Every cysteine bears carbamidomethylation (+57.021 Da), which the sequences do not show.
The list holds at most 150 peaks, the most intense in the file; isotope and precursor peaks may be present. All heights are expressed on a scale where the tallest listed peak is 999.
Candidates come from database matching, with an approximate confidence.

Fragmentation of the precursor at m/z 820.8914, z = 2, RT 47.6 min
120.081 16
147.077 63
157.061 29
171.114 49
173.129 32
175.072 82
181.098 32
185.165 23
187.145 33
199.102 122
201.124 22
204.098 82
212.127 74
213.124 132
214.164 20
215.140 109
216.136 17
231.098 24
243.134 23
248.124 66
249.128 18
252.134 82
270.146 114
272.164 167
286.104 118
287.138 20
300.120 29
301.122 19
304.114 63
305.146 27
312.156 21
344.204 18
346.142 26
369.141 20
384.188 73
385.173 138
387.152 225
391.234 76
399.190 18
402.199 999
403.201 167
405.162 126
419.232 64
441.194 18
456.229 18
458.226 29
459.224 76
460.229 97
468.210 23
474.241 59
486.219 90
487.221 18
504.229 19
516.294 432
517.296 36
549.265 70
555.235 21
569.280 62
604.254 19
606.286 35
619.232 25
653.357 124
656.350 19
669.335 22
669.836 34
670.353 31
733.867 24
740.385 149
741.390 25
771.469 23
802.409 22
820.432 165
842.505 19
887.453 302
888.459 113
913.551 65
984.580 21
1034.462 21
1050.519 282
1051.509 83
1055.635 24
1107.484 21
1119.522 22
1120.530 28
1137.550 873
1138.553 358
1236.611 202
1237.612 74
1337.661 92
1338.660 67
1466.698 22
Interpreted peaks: 1137.55 -> y9 | 516.29 -> y4 | 1138.55 -> y9 M+1 | 887.45 -> y7 | 1050.52 -> y8 | 387.15 -> b4-H2O | 1236.61 -> y10 | 740.39 -> y6 | 405.16 -> b4 | 653.36 -> y5 | 286.10 -> b3-H2O | 888.46 -> y7 M+1 | 1337.66 -> y11 | 486.22 -> b5-H2O | 175.07 -> b2 | 1237.61 -> y10 M+1 | 1338.66 -> y11 M+1 | 147.08 -> a2 | 304.11 -> b3 | 569.28 -> y9^2+ | 517.30 -> y4 M+1 | 669.84 -> y11^2+ M+1 | 173.13 -> internal-TV-CO | 157.06 -> b2-H2O | 1120.53 -> y9-NH3 | 741.39 -> y6 M+1 | 733.87 -> y12^2+ | 231.10 -> internal-ET | 669.34 -> y11^2+ | 201.12 -> internal-TV | 1466.70 -> y12 | 1119.52 -> y9-H2O | 1107.48 -> b10-H2O | 504.23 -> b5 | 487.22 -> b5-H2O M+1 | 120.08 -> immonium F
Sequence: SSETVSYFSHPFPR, confident, 99%
PTMs: none
Molecular formula: C75H105N19O23
Mass error: +3.2 ppm
Explained intensity: 53%
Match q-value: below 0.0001
Taxon: Brucella abortus
Residues whose order the peaks leave open: P11-R14
Probable second peptide in the scan: LEESQAAAAAGQIALAK, 2+, precursor 821.44. Ions: 243.13 -> b2 | 771.47 -> y8 | 842.51 -> y9 | 913.55 -> y10 | 984.58 -> y11

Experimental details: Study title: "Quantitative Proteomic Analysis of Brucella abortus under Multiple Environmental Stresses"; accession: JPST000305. The sample is from Brucella abortus. The sample: strain: 104-M; material: cells. Digestion of the proteins employed trypsin. Analysis was carried out on Q Exactive.